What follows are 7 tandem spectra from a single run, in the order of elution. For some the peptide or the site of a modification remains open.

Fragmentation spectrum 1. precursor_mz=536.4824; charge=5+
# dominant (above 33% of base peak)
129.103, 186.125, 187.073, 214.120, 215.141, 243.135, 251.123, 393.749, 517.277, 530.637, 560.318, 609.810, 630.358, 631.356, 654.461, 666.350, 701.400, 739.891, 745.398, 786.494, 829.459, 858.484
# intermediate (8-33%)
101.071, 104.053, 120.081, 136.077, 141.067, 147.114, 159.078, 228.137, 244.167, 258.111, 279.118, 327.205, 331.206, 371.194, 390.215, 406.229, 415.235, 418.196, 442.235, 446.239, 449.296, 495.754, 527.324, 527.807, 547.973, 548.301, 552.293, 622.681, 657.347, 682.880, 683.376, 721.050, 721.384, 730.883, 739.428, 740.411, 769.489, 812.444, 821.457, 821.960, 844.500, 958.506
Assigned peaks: 101.071 -> imm. Q; 120.081 -> imm. F; 129.103 -> y1-H2O; 136.077 -> imm. Y; 147.114 -> y1; 159.078 -> a2; 187.073 -> b2; 258.111 -> b3; 331.206 -> y3-H2O; 547.973 -> y14+++; 721.050 -> y18+++; 721.384 -> y12++; 812.444 -> y14-H2O++; 821.457 -> y14++; 821.960 -> y14++ isotope
Proposed sequence: ADAFIYDQISIAKHHKQHPETTK, 0.90
Modifications: none
Calculated mass: 2677.3612 Da
Mass error: +5.4 ppm
Another precursor seems to contribute: IEQALADVGR [z=2] - 243.135 -> b2; 371.194 -> b3; 442.235 -> b4; 446.239 -> y4; 517.277 -> y5; 630.358 -> y6; 701.400 -> y7; 829.459 -> y8; 958.506 -> y9

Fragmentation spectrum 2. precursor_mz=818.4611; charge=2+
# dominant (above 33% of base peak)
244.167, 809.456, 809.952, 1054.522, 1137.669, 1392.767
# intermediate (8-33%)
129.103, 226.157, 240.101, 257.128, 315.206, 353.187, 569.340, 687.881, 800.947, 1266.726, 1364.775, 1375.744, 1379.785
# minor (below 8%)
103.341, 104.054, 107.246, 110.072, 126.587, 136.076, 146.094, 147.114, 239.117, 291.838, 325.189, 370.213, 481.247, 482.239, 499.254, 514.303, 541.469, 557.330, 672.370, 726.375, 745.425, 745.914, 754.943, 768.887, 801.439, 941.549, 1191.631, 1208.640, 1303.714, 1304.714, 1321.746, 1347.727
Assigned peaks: 129.103 -> y1-H2O; 147.114 -> y1; 226.157 -> y2-H2O; 239.117 -> b2-H2O; 240.101 -> b2-NH3; 244.167 -> y2; 257.128 -> b2; 315.206 -> y3; 353.187 -> b3-NH3; 370.213 -> b3; 481.247 -> b4-H2O; 499.254 -> b4; 557.330 -> y5; 569.340 -> y10++; 672.370 -> y6; 687.881 -> b12-H2O++; 745.425 -> y13-H2O++; 745.914 -> y13-NH3++; 809.456 -> p-H2O++; 809.952 -> p-NH3++; 941.549 -> y8; 1137.669 -> y10; 1191.631 -> b10-NH3; 1208.640 -> b10; 1266.726 -> y11; 1303.714 -> b11-H2O; 1304.714 -> b11-NH3; 1321.746 -> b11; 1364.775 -> a12; 1375.744 -> b12-NH3; 1379.785 -> y12; 1392.767 -> b12
Proposed sequence: QQIEPVLRDEIAPK, 0.99
Modifications: none
Calculated mass: 1634.8992 Da
Mass error: +5.2 ppm

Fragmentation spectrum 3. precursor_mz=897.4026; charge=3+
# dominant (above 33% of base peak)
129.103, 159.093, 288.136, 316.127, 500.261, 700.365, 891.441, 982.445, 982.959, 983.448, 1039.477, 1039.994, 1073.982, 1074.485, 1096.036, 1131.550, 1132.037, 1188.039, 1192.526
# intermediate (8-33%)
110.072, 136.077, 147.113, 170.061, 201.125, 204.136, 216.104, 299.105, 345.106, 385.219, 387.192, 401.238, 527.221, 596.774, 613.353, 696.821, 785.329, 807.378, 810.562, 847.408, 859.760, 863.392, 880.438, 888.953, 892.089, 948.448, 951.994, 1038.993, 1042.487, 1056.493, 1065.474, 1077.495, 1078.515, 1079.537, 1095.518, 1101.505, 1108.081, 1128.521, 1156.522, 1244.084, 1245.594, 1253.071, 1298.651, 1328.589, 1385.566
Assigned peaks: 110.072 -> imm. H; 129.103 -> y1-H2O; 136.077 -> imm. Y; 147.113 -> y1; 159.093 -> imm. W; 288.136 -> a2; 316.127 -> b2; 385.219 -> y3; 700.365 -> y6; 847.408 -> y7; 948.448 -> y8; 1065.474 -> y19-NH3++; 1073.982 -> y19++; 1074.485 -> y19++ isotope; 1077.495 -> y9; 1128.521 -> y10-CH4SO; 1188.039 -> y21++; 1192.526 -> y10; 1385.566 -> b12
Proposed sequence: WEIDPSHAYNDGIDETM(+15.99)SIDHTK, 0.90
Modifications: oxidation on M17
Calculated mass: 2689.1602 Da
Mass error: +9.6 ppm

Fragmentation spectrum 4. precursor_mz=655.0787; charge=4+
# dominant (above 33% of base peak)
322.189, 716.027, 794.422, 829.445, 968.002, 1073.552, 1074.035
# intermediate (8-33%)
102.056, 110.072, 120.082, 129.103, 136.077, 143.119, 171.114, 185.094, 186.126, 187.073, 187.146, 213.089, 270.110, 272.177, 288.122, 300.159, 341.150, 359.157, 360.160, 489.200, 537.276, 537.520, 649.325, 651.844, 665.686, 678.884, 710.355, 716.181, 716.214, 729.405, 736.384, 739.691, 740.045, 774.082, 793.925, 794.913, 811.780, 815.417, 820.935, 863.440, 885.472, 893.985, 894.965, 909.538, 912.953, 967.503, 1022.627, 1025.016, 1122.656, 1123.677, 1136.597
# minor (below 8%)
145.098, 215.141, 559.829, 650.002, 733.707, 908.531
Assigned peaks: 102.056 -> imm. E; 110.072 -> imm. H; 120.082 -> imm. F; 143.119 -> a2; 171.114 -> b2; 185.094 -> PD-CO internal; 187.073 -> GE internal; 213.089 -> PD internal; 270.110 -> GET-H2O internal; 288.122 -> GET internal; 300.159 -> b3; 322.189 -> y2; 359.157 -> GETA internal; 360.160 -> PDF internal; 489.200 -> PDFE internal; 559.829 -> y9++; 678.884 -> y11++; 716.027 -> y18+++; 729.405 -> y12++; 793.925 -> y13++; 794.422 -> y13++ isotope; 820.935 -> y14-NH3++; 829.445 -> y14++; 967.503 -> y16++; 968.002 -> y16++ isotope; 1025.016 -> y17++; 1073.552 -> y18++
Proposed sequence: IGETAPDFEAETTHGILRLEDFR, 0.90
Modifications: none
Calculated mass: 2616.2820 Da
Mass error: +1.4 ppm

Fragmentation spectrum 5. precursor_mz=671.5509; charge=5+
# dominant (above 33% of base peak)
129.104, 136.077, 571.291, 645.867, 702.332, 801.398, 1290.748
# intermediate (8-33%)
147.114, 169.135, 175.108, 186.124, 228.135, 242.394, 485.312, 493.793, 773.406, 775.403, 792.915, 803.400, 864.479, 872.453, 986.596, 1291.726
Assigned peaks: 129.104 -> y1-H2O; 136.077 -> imm. Y; 147.114 -> y1; 485.312 -> y4; 571.291 -> b5; 645.867 -> y11++; 702.332 -> b6; 773.406 -> a7; 801.398 -> b7; 1290.748 -> y11
Proposed sequence: LRADDMVPGVYYDAQGVNVPVMVEHLPLQK, 0.60

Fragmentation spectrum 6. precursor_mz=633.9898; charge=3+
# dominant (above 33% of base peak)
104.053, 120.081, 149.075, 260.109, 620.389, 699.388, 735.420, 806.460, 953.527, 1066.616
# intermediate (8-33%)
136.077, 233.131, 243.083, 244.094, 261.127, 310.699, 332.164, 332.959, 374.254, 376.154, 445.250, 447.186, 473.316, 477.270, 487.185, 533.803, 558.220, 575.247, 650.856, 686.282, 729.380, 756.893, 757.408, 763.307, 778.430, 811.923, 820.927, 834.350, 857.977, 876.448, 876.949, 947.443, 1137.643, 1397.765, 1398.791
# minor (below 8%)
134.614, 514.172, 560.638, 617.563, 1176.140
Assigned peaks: 104.053 -> imm. M; 120.081 -> imm. F; 136.077 -> imm. Y; 233.131 -> PY-CO internal; 243.083 -> b2-NH3; 244.094 -> QD internal; 260.109 -> b2; 261.127 -> PY internal; 310.699 -> y5++; 332.164 -> PYA internal; 374.254 -> y3; 376.154 -> DPY internal; 445.250 -> PYAL internal; 447.186 -> DPYA internal; 473.316 -> y4; 477.270 -> y8++; 533.803 -> y9++; 620.389 -> y5; 650.856 -> y11++; 699.388 -> y12++; 735.420 -> y6; 756.893 -> y13++; 763.307 -> b6; 806.460 -> y7; 811.923 -> y14-H2O++; 820.927 -> y14++; 834.350 -> b7; 876.448 -> y15-NH3++; 876.949 -> y15-NH3++ isotope; 947.443 -> b8; 953.527 -> y8; 1066.616 -> y9; 1137.643 -> y10; 1397.765 -> y12
Proposed sequence: MQQDPYALFADFVARK, 0.99
Modifications: none
Calculated mass: 1898.9349 Da
Mass error: +6.7 ppm

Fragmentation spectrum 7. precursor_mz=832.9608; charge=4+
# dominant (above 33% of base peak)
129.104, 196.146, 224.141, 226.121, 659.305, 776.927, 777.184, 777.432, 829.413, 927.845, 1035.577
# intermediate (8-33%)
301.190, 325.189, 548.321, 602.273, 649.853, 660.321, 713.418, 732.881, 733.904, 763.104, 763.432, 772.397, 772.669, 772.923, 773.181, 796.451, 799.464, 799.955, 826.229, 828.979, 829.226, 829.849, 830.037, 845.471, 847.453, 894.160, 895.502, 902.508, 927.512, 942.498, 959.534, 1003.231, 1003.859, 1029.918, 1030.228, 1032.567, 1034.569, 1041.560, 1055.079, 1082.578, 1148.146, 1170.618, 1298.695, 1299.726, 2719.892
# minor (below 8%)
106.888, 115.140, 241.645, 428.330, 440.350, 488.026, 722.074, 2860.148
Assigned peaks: 129.104 -> y1-H2O; 301.190 -> y3; 325.189 -> PQV internal; 602.273 -> y6; 649.853 -> y13++; 659.305 -> y7; 732.881 -> b15++; 763.432 -> b22+++; 772.397 -> y8; 796.451 -> b23+++; 829.413 -> y9; 847.453 -> b9-H2O; 895.502 -> b18++; 927.512 -> y28+++; 927.845 -> y28+++ isotope; 942.498 -> y10; 959.534 -> b19++; 1003.231 -> y30+++; 1035.577 -> y31+++; 1041.560 -> y11; 1055.079 -> y20++; 1170.618 -> y12; 1298.695 -> y13
Proposed sequence: (-17.03)-QIPQVTGASGLGKDELLVQIKEVLGIGGEDGPK, 0.99
Modifications: cyclisation to pyroglutamate on the N-terminus
Calculated mass: 3327.7926 Da
Mass error: +6.5 ppm

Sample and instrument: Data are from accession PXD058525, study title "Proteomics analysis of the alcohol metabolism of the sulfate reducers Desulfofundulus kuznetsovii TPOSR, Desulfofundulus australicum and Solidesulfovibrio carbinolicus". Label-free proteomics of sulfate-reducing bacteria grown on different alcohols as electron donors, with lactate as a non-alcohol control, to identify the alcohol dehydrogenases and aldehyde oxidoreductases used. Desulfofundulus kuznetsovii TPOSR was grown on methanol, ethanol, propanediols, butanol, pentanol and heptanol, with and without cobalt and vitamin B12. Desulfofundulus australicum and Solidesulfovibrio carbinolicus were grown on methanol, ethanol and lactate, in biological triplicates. Digestion protease: trypsin. Instrument: Orbitrap Exploris 480, HCD.